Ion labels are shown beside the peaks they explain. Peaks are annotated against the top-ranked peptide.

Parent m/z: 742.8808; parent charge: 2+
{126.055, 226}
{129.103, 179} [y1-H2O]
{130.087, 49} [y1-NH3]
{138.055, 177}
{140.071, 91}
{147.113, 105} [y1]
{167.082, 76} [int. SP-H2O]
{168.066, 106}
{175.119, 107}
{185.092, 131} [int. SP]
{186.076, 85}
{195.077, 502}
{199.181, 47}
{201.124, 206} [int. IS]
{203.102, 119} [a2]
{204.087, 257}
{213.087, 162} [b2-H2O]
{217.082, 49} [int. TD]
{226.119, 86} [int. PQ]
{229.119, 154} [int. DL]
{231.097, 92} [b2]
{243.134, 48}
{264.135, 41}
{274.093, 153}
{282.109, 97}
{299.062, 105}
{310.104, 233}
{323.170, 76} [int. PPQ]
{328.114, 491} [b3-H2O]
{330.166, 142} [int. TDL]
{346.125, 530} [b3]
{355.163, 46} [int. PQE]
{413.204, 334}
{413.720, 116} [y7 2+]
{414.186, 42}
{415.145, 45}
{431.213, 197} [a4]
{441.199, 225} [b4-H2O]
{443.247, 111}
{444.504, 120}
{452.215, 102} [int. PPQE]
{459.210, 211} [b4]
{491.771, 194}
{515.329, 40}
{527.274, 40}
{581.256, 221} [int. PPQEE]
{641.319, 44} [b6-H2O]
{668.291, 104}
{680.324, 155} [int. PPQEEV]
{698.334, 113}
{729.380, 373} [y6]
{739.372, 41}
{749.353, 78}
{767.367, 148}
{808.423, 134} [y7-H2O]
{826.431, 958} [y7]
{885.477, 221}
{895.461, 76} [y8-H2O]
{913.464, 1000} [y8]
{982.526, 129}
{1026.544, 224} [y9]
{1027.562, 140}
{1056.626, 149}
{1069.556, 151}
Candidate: ETDLISPPQEEVK
How sure: secure, 99%
Other contenders: nothing close
Elemental formula: C64H105N15O25
Matched intensity: 60%
Bond coverage: 7 of 12
Protein: Trans-Golgi network integral membrane protein 2 (TGOLN2, O43493)
Order taken from the database: E1-T2, P8-V12

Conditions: The sample was obtained from Homo sapiens. The fragments were produced by HCD.